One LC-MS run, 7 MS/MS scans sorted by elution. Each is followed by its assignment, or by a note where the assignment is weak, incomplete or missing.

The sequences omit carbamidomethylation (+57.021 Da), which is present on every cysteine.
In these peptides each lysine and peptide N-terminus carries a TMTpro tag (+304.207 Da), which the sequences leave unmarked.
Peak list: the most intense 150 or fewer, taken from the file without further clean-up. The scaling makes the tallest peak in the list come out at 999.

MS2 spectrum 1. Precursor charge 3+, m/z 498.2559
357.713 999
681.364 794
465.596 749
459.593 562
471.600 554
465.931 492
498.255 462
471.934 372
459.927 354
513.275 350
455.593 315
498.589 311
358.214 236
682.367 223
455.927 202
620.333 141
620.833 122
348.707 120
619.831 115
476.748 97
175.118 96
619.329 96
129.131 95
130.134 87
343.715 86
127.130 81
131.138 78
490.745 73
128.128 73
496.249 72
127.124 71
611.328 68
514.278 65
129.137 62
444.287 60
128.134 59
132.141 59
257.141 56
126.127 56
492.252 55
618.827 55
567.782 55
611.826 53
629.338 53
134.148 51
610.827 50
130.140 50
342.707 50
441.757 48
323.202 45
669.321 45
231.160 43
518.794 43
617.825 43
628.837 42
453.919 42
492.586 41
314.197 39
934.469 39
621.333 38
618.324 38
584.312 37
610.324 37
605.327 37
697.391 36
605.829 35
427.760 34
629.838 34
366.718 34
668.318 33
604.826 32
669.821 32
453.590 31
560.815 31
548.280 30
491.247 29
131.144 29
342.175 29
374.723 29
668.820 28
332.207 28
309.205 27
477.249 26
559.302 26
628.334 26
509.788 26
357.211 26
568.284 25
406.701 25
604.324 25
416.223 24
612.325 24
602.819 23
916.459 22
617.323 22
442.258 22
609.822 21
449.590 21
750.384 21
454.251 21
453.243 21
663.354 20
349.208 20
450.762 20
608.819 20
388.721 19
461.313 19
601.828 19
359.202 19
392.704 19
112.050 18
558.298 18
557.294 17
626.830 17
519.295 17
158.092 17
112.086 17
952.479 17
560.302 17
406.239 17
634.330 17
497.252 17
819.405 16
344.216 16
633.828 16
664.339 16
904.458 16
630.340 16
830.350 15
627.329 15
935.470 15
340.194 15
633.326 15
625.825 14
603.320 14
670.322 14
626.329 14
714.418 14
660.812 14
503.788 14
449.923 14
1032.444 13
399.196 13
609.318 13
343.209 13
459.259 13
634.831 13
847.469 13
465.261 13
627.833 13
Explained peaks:
y1+ +R	175.118
y3+ +PS	359.202
y4+ +G	416.223
y5+ +P	513.275
y5++	257.141
y6+ +A	584.312
y7+ +P	681.364
y10+ +PSS[Phospho]	1032.444
b1+ +R	461.313
b1++	231.160
b3++ +PS	323.202
b4++ +S[Phospho]	406.701
b6++ +PA	490.745
b8++ +PG	567.782
y1-NH3+	158.092
y3-NH3+	342.175
y4-NH3+	399.196
y5-NH3+	496.249
y7-H2O+	663.354
y7-NH3+	664.339
y8-H3PO4+	750.384
y8-H2O+	830.350
y10-H3PO4+	934.469
b3-H2O++	314.197
b4-H3PO4+	714.418
b4-H3PO4++	357.713
b5-H3PO4++	406.239
b6-H3PO4++	441.757
b8-H3PO4++	518.794
p-H3PO4+++	465.596
p-H2O+++	492.252
p+++	498.255
imm R-NH3	112.086
reporter ion	126.127
reporter ion	127.124
reporter ion	127.130
reporter ion	128.128
reporter ion	128.134
reporter ion	129.131
reporter ion	129.137
reporter ion	130.134
reporter ion	130.140
reporter ion	131.138
reporter ion	131.144
reporter ion	132.141
reporter ion	134.148
b4-H3PO4++ iso1	358.214
b6-H3PO4++ iso1	442.258
p-H3PO4+++ iso1	465.931
b6++ iso1	491.247
p-H2O+++ iso1	492.586
y5-NH3+ iso1	497.252
p+++ iso1	498.589
y5+ iso1	514.278
b8-H3PO4++ iso1	519.295
b8++ iso1	568.284
y7+ iso1	682.367
y10-H3PO4+ iso1	935.470
Sequences that fit:
#1 RPSS[Phospho]PAPGPSR: 95%
Modified residues: phosphorylation on S4
Precursor mass error: -4.1 ppm
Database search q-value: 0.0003
Order not fixed by the main ion series: P2-S3, P9-S10

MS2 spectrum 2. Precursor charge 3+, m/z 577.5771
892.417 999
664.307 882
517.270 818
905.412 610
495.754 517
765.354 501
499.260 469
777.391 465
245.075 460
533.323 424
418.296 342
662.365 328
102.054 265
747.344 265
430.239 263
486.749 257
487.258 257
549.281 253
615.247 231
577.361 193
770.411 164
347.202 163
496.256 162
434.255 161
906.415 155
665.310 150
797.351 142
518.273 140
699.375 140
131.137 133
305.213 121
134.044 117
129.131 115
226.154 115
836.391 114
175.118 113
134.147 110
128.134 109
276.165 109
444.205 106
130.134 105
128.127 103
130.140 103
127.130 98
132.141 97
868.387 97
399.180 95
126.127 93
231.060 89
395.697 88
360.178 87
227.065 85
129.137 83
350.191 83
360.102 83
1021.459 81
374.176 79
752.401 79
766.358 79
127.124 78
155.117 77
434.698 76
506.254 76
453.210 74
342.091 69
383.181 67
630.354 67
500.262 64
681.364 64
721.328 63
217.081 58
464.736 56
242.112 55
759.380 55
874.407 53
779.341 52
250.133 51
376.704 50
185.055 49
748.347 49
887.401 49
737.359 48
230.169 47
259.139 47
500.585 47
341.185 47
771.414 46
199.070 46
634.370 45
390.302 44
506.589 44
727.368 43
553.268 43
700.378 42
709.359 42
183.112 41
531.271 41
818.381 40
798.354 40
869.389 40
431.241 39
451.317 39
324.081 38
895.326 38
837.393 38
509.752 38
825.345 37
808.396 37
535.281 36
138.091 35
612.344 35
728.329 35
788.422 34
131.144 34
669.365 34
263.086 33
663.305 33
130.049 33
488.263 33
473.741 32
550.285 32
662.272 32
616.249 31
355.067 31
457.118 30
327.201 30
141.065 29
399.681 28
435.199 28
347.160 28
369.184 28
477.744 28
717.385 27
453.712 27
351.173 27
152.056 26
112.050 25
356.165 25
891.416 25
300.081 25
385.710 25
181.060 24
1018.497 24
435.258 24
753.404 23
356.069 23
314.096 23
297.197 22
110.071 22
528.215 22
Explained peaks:
y1+ +R	175.118
y2+ +T	276.165
y3+ +A	347.202
y4+ +T[Phospho]	528.215
y5+ +S	615.247
y6+ +I	728.329
y7+ +S[Phospho]	895.326
b1+ +E	434.255
b2+ +D	549.281
b3+ +D	664.307
b4+ +T	765.354
b5+ +A	836.391
y2-NH3+	259.139
y4-H3PO4+	430.239
y5-H3PO4+	517.270
y6-H3PO4+	630.354
y7-H3PO4+	797.351
y7-H3PO4++	399.180
y8-H3PO4+	868.387
y8-H3PO4++	434.698
b2-H2O+	531.271
b4-H2O+	747.344
b5-H2O+	818.381
b6-H3PO4+	905.412
b7-H3PO4+	1018.497
a4+	737.359
a5+	808.396
imm E	102.054
tag ion	305.213
reporter ion	126.127
reporter ion	127.124
reporter ion	127.130
reporter ion	128.127
reporter ion	128.134
reporter ion	129.131
reporter ion	129.137
reporter ion	130.134
reporter ion	130.140
reporter ion	131.137
reporter ion	131.144
reporter ion	132.141
reporter ion	134.147
y7-H3PO4++ iso1	399.681
y4-H3PO4+ iso1	431.241
y8-H3PO4++ iso1	435.199
b1+ iso1	435.258
y5-H3PO4+ iso1	518.273
b2+ iso1	550.285
y5+ iso1	616.249
b3+ iso1	665.310
b4-H2O+ iso1	748.347
b4+ iso1	766.358
y7-H3PO4+ iso1	798.354
b5+ iso1	837.393
y8-H3PO4+ iso1	869.389
b6-H3PO4+ iso1	906.415
Sequences that fit:
#1 EDDTAS[Phospho]IST[Phospho]ATR: 98%
Modified residues: phosphorylation on S6 and phosphorylation on T9
Precursor mass error: -2.2 ppm
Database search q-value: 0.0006
Order not fixed by the main ion series: none

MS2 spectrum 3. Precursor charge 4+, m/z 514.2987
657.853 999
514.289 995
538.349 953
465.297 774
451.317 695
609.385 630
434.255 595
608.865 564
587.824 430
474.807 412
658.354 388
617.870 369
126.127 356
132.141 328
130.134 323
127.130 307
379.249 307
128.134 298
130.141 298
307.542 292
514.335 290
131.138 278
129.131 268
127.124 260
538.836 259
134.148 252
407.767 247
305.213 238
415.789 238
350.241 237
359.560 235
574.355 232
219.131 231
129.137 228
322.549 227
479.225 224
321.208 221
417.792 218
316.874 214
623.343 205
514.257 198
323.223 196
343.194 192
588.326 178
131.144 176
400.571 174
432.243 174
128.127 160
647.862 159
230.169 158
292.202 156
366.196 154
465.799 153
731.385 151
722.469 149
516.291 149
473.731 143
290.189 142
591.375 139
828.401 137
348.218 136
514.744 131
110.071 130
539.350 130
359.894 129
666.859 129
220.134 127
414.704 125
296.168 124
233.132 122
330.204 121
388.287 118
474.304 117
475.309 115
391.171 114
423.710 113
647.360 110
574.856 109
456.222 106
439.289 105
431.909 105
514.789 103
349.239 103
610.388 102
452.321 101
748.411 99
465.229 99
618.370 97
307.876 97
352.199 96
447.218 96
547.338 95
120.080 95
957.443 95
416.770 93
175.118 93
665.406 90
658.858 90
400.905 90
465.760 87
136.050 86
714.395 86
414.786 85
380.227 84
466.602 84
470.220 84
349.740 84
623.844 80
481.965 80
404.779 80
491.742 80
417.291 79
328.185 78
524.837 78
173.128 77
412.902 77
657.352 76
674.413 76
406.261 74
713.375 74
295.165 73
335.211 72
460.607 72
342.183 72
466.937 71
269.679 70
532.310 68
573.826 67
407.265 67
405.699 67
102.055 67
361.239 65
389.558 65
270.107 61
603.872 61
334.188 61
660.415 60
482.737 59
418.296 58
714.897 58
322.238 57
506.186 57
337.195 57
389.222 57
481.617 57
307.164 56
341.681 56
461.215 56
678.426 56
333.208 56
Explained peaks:
y1+ +K	451.317
y2+ +S	538.349
y2++	269.679
y3+ +A	609.385
y4+ +L	722.469
b2++ +KA	404.779
b5++ +S[Phospho]AQ	587.824
b6++ +A	623.343
b7++ +S	666.859
y3-H2O+	591.375
b3-H3PO4++	439.289
b4-H3PO4++	474.807
b5-H3PO4++	538.836
b6-H3PO4++	574.355
b7-H3PO4++	617.870
b7-H2O++	657.853
b8-H3PO4++	674.413
b8-H2O++	714.395
internal ASLA	343.194
tag ion	305.213
reporter ion	126.127
reporter ion	127.124
reporter ion	127.130
reporter ion	128.127
reporter ion	128.134
reporter ion	129.131
reporter ion	129.137
reporter ion	130.134
reporter ion	130.141
reporter ion	131.138
reporter ion	131.144
reporter ion	132.141
reporter ion	134.148
y1+ iso1	452.321
b4-H3PO4++ iso1	475.309
y2+ iso1	539.350
b6-H3PO4++ iso1	574.856
b5++ iso1	588.326
y3+ iso1	610.388
b7-H3PO4++ iso1	618.370
b6++ iso1	623.844
b7-H2O++ iso1	658.354
b7-H2O++ iso2	658.858
b8-H2O++ iso1	714.897
Sequences that fit:
#1 KAS[Phospho]AQASLASK: 99%
Modified residues: phosphorylation on S3
Precursor mass error: -4.7 ppm
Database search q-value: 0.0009
Order not fixed by the main ion series: K1-A2, S3-Q5

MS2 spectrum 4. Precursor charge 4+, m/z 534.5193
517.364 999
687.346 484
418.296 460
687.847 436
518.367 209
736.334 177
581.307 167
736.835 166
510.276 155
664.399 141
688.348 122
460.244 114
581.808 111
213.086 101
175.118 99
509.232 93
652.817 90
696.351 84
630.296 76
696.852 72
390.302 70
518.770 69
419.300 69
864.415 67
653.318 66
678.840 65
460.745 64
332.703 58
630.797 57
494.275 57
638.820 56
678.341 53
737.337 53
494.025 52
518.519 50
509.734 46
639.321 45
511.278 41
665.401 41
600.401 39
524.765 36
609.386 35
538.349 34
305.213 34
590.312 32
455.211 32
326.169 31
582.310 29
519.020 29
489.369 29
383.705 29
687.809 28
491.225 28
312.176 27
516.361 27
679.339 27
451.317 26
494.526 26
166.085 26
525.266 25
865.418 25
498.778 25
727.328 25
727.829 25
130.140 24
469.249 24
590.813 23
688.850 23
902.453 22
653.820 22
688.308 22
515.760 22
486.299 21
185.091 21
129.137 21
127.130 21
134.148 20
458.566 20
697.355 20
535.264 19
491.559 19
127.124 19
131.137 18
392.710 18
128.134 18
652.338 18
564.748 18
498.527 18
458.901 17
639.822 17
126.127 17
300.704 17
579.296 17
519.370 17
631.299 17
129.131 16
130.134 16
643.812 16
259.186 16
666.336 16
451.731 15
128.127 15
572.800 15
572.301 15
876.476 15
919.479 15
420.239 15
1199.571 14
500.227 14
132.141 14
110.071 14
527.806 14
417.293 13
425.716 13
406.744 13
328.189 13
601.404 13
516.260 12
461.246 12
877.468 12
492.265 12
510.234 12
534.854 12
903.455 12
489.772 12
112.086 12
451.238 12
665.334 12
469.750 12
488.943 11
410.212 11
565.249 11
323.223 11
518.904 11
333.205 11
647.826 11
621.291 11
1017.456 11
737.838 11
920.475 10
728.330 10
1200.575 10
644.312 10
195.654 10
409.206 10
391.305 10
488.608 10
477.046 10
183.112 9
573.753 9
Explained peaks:
y1+ +R	175.118
y2+ +H	312.176
y4+ +PT	510.276
y8+	1017.456
y8++	509.232
y9++ +E	573.753
y10++ +L	630.296
y11++ +D	687.809
y12++ +P	736.334
y12+++	491.225
b1+ +I	418.296
b2+ +V	517.364
b3+ +M[Oxidation]	664.399
b5+ +PD	876.476
y4-H2O+	492.265
y5-H3PO4+	579.296
y8-H3PO4+	919.479
y8-H3PO4++	460.244
y8-H2O++	500.227
y9-H3PO4++	524.765
y9-H2O++	564.748
y10-H3PO4++	581.307
y10-H2O++	621.291
y11-H3PO4++	638.820
y12-H3PO4++	687.346
y12-H2O++	727.328
b3-CH4SO+	600.401
a1+	390.302
a2+	489.369
p-CH4SO++++	518.519
internal PS	185.091
internal PD	213.086
internal PDL	326.169
internal PDLE	455.211
imm H	110.071
imm R-NH3	112.086
tag ion	305.213
reporter ion	126.127
reporter ion	127.124
reporter ion	127.130
reporter ion	128.127
reporter ion	128.134
reporter ion	129.131
reporter ion	129.137
reporter ion	130.134
reporter ion	130.140
reporter ion	131.137
reporter ion	132.141
reporter ion	134.148
a1+ iso1	391.305
b1+ iso1	419.300
y8-H3PO4++ iso1	460.745
y8-H3PO4++ iso2	461.246
y12+++ iso1	491.559
y8++ iso1	509.734
y8++ iso2	510.234
y4+ iso1	511.278
b2+ iso1	518.367
p-CH4SO++++ iso1	518.770
p-CH4SO++++ iso2	519.020
y9-H3PO4++ iso1	525.266
y9-H2O++ iso1	565.249
y10-H3PO4++ iso1	581.808
y10-H3PO4++ iso2	582.310
b3-CH4SO+ iso1	601.404
y10++ iso1	630.797
y10++ iso2	631.299
y11-H3PO4++ iso1	639.321
y11-H3PO4++ iso2	639.822
b3+ iso1	665.401
y12-H3PO4++ iso1	687.847
y11++ iso1	688.308
y12-H3PO4++ iso2	688.348
y12-H3PO4++ iso3	688.850
y12-H2O++ iso1	727.829
y12-H2O++ iso2	728.330
y12++ iso1	736.835
y12++ iso2	737.337
y12++ iso3	737.838
y8-H3PO4+ iso1	920.475
Sequences that fit:
#1 IVM[Oxidation]PDLEPSRS[Phospho]PTHR: 95%
Modified residues: oxidation on M3 and phosphorylation on S11
Precursor mass error: -4.0 ppm
Order not fixed by the main ion series: P8-S11, P12-T13

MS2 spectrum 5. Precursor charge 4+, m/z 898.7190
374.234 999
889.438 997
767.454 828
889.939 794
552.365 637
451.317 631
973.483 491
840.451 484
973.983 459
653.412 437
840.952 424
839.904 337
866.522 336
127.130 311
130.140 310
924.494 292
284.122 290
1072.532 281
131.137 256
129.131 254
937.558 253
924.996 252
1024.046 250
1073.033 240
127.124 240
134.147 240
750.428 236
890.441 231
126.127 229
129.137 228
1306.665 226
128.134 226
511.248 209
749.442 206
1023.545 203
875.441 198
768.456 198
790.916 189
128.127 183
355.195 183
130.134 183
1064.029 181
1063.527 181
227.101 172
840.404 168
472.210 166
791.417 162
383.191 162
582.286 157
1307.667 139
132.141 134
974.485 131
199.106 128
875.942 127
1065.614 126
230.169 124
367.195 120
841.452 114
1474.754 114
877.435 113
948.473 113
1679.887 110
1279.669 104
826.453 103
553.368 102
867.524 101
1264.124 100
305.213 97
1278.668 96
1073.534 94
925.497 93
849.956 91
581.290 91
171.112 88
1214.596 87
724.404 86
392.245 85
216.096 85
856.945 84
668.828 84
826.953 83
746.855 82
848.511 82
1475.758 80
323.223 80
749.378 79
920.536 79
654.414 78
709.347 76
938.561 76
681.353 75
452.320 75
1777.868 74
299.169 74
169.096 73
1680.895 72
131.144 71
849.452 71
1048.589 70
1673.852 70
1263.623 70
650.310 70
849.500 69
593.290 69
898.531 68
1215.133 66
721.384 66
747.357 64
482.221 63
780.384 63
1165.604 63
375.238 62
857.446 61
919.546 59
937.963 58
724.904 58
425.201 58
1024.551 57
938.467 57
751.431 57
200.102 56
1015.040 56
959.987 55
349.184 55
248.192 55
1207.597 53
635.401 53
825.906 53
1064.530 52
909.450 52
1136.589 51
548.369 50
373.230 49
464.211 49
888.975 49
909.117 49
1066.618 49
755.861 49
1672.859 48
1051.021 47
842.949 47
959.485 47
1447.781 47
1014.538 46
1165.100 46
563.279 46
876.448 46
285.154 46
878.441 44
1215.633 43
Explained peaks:
y1+ +K	451.317
y2+ +T	552.365
y3+ +T	653.412
y4+ +N	767.454
y5+ +V	866.522
y6+ +A	937.558
y7+ +Q	1065.614
y11++	724.404
b1+ +S[Phospho]	472.210
b9++	668.828
b11++ +SS	755.861
b13++ +PA	839.904
b14+ +V	1777.868
b14++	889.438
b15++ +P	937.963
b16++ +A	973.483
b18++ +PT	1072.532
b22++	1263.623
y3-H2O+	635.401
y4-H2O+	749.442
y4-NH3+	750.428
y5-H2O+	848.511
y5-NH3+	849.500
y6-H2O+	919.546
y6-NH3+	920.536
y7-NH3+	1048.589
b11-H2O++	746.855
b13-H3PO4++	790.916
b14-H3PO4+	1679.887
b14-H3PO4++	840.451
b15-H3PO4++	888.975
b16-H3PO4++	924.494
b18-H3PO4++	1023.545
b18-H2O++	1063.527
b20-H3PO4++	1136.589
b21-H3PO4++	1165.100
b23-H3PO4++	1278.668
internal PA	169.096
internal AV	171.112
internal PT	199.106
internal QA	200.102
internal NT	216.096
internal PE	227.101
internal PEG	284.122
internal GVQ	285.154
internal VQA	299.169
internal SPAV	355.195
internal PAPT	367.195
internal PEGV	383.191
internal PTPE	425.201
internal PTPEG	482.221
internal PEGVQ	511.248
internal PTPEGV	581.290
internal PEGVQA	582.286
internal PAPTPE	593.290
tag ion	305.213
reporter ion	126.127
reporter ion	127.124
reporter ion	127.130
reporter ion	128.127
reporter ion	128.134
reporter ion	129.131
reporter ion	129.137
reporter ion	130.134
reporter ion	130.140
reporter ion	131.137
reporter ion	131.144
reporter ion	132.141
reporter ion	134.147
y1+ iso1	452.320
y2+ iso1	553.368
y3+ iso1	654.414
y11++ iso1	724.904
b11-H2O++ iso1	747.357
y4-NH3+ iso1	751.431
y4+ iso1	768.456
b13-H3PO4++ iso1	791.417
b13++ iso1	840.404
b14-H3PO4++ iso1	840.952
b14-H3PO4++ iso2	841.452
y5+ iso1	867.524
b14++ iso1	889.939
b14++ iso2	890.441
b16-H3PO4++ iso1	924.996
b16-H3PO4++ iso2	925.497
b15++ iso1	938.467
y6+ iso1	938.561
b16++ iso1	973.983
b16++ iso2	974.485
b18-H3PO4++ iso1	1024.046
b18-H3PO4++ iso2	1024.551
b18-H2O++ iso1	1064.029
b18-H2O++ iso2	1064.530
y7+ iso1	1066.618
b18++ iso1	1073.033
b18++ iso2	1073.534
b21-H3PO4++ iso1	1165.604
b22++ iso1	1264.124
b14-H3PO4+ iso1	1680.895
Sequences that fit:
#1 S[Phospho]PPVSVNRN[Deamidated]SSPAVPAPTPEGVQAVNTTK picked at isotope +1: 45%
#2 S[Phospho]PPVSVN[Deamidated]RNSSPAVPAPTPEGVQAVNTTK picked at isotope +1: 40%

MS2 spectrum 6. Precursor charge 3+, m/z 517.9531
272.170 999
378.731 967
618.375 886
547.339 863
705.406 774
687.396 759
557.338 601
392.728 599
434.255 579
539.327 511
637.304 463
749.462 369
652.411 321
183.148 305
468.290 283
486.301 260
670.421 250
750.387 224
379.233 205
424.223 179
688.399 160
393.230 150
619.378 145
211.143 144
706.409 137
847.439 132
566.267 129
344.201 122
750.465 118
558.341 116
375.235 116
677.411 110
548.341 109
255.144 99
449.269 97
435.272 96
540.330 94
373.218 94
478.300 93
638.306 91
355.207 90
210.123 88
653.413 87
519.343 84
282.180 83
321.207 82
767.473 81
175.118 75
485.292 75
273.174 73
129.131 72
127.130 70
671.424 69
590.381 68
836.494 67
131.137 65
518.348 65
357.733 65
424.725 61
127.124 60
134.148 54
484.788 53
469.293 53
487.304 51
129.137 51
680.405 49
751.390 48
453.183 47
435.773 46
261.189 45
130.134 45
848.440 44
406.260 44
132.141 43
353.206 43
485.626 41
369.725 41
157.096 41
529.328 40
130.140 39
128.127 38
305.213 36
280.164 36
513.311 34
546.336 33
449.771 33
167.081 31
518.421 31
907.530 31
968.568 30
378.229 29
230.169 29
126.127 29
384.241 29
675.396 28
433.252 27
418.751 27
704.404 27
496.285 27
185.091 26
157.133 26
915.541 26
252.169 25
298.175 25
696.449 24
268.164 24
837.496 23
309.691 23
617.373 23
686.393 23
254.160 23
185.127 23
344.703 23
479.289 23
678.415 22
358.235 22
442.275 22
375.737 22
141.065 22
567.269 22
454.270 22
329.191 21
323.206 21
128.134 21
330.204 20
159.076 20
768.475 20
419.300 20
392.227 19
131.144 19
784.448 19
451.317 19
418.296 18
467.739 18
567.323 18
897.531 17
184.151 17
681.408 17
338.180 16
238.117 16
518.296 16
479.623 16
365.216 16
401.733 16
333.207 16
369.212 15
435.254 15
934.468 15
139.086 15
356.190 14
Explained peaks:
y1+ +R	175.118
y2+ +P	272.170
y3+ +T[Phospho]	453.183
y4+ +L	566.267
y5+ +A	637.304
y6+ +L	750.387
y7+ +P	847.439
y7++	424.223
y8+ +S	934.468
y8++	467.739
b1+ +E	434.255
b2+ +L	547.339
b3+ +A	618.375
b4+ +S	705.406
b6+ +PL	915.541
y2-H2O+	254.160
y2-NH3+	255.144
y3-H3PO4+	355.207
y4-H3PO4+	468.290
y5-H3PO4+	539.327
y6-H3PO4+	652.411
y7-H3PO4+	749.462
y7-H3PO4++	375.235
y8-H3PO4+	836.494
y8-H3PO4++	418.751
y9-H3PO4+	907.530
y9-H3PO4++	454.270
b2-H2O+	529.328
b4-H2O+	687.396
b5-H2O+	784.448
b6-H2O+	897.531
b7-H2O+	968.568
a1+	406.260
a3+	590.381
a4+	677.411
p-H3PO4+++	485.292
internal AS-H2O	141.065
internal SP-CO	157.096
internal LA-CO	157.133
internal AS	159.076
internal SP-H2O	167.081
internal PL-CO	183.148
internal SP	185.091
internal LA	185.127
internal PL	211.143
internal SPL-H2O	280.164
internal PLA	282.180
internal SPL	298.175
internal LASP	369.212
tag ion	305.213
reporter ion	126.127
reporter ion	127.124
reporter ion	127.130
reporter ion	128.127
reporter ion	128.134
reporter ion	129.131
reporter ion	129.137
reporter ion	130.134
reporter ion	130.140
reporter ion	131.137
reporter ion	131.144
reporter ion	132.141
reporter ion	134.148
internal PL-CO iso1	184.151
y2+ iso1	273.174
y7-H3PO4++ iso1	375.737
y7++ iso1	424.725
b1+ iso1	435.254
y4-H3PO4+ iso1	469.293
p-H3PO4+++ iso1	485.626
y5-H3PO4+ iso1	540.330
b2+ iso1	548.341
y4+ iso1	567.269
b3+ iso1	619.378
y5+ iso1	638.306
y6-H3PO4+ iso1	653.413
a4+ iso1	678.415
b4-H2O+ iso1	688.399
b4+ iso1	706.409
y7-H3PO4+ iso1	750.465
y6+ iso1	751.390
y8-H3PO4+ iso1	837.496
y7+ iso1	848.440
Sequences that fit:
#1 ELASPLALT[Phospho]PR: 98%
Modified residues: phosphorylation on T9
Precursor mass error: -1.2 ppm
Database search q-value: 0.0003
Order not fixed by the main ion series: none

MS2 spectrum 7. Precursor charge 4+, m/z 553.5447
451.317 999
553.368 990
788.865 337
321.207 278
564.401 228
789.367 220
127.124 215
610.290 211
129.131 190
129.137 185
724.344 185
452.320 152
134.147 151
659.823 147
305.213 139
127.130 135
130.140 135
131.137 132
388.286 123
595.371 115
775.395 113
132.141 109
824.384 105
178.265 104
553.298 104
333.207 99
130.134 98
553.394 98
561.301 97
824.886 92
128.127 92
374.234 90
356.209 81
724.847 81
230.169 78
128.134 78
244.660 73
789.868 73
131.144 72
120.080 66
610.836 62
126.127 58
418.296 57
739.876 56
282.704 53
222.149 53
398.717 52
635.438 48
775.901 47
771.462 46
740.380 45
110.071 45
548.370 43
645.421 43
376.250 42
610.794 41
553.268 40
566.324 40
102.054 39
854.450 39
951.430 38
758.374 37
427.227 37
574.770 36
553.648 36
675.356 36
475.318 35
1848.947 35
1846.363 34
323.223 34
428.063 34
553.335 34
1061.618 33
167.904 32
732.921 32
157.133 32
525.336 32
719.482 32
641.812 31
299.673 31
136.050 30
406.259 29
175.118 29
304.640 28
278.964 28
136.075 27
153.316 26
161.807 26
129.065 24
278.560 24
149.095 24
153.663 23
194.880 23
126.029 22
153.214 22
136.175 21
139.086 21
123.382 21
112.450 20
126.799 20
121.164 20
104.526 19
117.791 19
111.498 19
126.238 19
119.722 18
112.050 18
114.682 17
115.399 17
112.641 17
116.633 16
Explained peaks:
y1+ +K	451.317
y2+ +L	564.401
y2++	282.704
y3+ +A	635.438
b7++	574.770
b8++ +A	610.290
b9++ +V	659.823
b10++ +E	724.344
b11++ +E	788.865
b12++ +A	824.384
y4-NH3++	374.234
b8-H3PO4++	561.301
b9-H3PO4++	610.836
b10-H3PO4++	675.356
b11-H3PO4++	739.876
b12-H3PO4++	775.395
imm E	102.054
imm H	110.071
tag ion	305.213
reporter ion	126.127
reporter ion	127.124
reporter ion	127.130
reporter ion	128.127
reporter ion	128.134
reporter ion	129.131
reporter ion	129.137
reporter ion	130.134
reporter ion	130.140
reporter ion	131.137
reporter ion	131.144
reporter ion	132.141
reporter ion	134.147
y1+ iso1	452.320
b8++ iso1	610.794
b10++ iso1	724.847
b11-H3PO4++ iso1	740.380
b12-H3PO4++ iso1	775.901
b11++ iso1	789.367
b11++ iso2	789.868
b12++ iso1	824.886
Sequences that fit:
#1 S[Phospho]PQNLSHAVEEALK: 65%
#2 SPQNLS[Phospho]HAVEEALK: 25%
The site of the modification is ambiguous.

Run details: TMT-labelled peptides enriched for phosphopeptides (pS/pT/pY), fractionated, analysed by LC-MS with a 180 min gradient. The sample: fraction: 1. Proteins were digested with trypsin. Fragmentation by HCD.